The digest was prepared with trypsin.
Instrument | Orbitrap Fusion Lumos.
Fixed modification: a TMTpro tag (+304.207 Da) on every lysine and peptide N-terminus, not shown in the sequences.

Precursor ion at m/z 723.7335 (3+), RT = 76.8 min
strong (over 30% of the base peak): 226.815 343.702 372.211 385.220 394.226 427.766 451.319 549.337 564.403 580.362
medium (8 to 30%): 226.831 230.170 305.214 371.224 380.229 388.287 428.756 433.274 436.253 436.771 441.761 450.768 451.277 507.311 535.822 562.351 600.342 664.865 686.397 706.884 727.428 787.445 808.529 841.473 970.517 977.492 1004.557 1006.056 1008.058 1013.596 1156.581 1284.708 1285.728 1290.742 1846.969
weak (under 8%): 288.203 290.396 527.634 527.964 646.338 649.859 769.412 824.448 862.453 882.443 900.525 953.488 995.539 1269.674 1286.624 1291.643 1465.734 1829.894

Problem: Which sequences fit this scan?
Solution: MIHTLLGEENFQ[Deamidated]K
Match confidence: 99%

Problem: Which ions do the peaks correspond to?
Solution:
- 451.319: y1
- 580.362: y2
- 727.428: y3
- 841.473: y4
- 970.517: y5
- 1156.581: y7
- 1269.674: y8
- 436.253: b1
- 549.337: b2
- 686.397: b3
- 343.702: b3++
- 787.445: b4
- 394.226: b4++
- 900.525: b5
- 450.768: b5++
- 507.311: b6++
- 535.822: b7++
- 600.342: b8++
- 664.865: b9++
- 562.351: y2-H2O
- 824.448: y4-NH3
- 953.488: y5-NH3
- 385.220: b4-H2O++
- 441.761: b5-H2O++
- 305.214: whole tag